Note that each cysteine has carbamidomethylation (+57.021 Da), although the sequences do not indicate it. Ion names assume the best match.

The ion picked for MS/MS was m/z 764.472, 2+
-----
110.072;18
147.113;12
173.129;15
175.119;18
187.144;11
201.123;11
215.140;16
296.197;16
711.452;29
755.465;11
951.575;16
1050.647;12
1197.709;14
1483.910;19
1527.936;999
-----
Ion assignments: 175.119 (y1); 187.144 (a2); 215.140 (b2); 296.197 (b3-H2O); 711.452 (y7); 755.465 (p-H2O(2+)); 951.575 (y9-NH3); 1050.647 (y10-NH3); 1197.709 (y11-NH3); 1527.936 (p)
Best match: ITVFVTRPGLVIGR (60%) / something unlisted (40%)

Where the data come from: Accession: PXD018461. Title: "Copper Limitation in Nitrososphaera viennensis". organism=Nitrososphaera viennensis EN76. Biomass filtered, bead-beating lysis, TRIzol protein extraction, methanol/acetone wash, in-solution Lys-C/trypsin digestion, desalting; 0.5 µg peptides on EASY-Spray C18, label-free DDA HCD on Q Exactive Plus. The sample: strain: EN76; material: cells; treatment: copper limitation (TETA chelator); time: 13 days; extract: TRIzol protein extract. Enzyme: trypsin. Acquisition instrument: Q Exactive Plus. Fragment peaks have been charge-reduced to 1+ wherever their charge could be determined.